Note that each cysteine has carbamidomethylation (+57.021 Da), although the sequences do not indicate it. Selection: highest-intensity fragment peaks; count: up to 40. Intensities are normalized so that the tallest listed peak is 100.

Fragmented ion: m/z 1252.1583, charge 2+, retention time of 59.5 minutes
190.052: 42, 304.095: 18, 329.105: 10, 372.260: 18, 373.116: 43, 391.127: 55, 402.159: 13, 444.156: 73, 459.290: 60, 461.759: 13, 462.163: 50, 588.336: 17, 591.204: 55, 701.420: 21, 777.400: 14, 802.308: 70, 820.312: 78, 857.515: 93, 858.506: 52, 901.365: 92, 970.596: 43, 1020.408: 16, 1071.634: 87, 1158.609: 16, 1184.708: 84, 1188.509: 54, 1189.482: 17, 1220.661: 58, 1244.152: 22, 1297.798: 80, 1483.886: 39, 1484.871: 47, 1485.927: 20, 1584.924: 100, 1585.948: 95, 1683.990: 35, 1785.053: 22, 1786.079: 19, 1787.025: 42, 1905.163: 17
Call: (+42.01)-M(+15.99)NSAEQTVTWLITLGVLESPKK, probability 0.99
Modifications: acetylation on the N-terminus and oxidation on M1; Molecular formula: C111H183N27O36S; Theoretical neutral mass: 2502.3040 Da; Mass error: -0.8 ppm; Bonds covered: 18 of 21; Source protein: Rho guanine nucleotide exchange factor 7 (ARHGEF7, Q14155); Position in protein: 1-22; Protein's organism: Homo sapiens; Precursor neutral mass: 2502.302 Da; Order taken from the database: G15-V16, P20-K22
Labelled peaks: y3 (372.260); y4 (459.290); y5 (588.336); y6 (701.420); y8 (857.515); y9 (970.596); y10 (1071.634); y11 (1184.708); y12 (1297.798); y13 (1483.886); y14 (1584.924); y15 (1683.990); y16 (1785.053); b1 (190.052); b2 (304.095); b3 (391.127); b4 (462.163); b5 (591.204); b7 (820.312); b3-H2O (373.116); b4-H2O (444.156); b7-H2O (802.308); b8-H2O (901.365); b10-H2O (1188.509); b10-NH3 (1189.482); internal NSAE (402.159)

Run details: Species sampled: Homo sapiens. Protease: trypsin. Fragmentation used: HCD.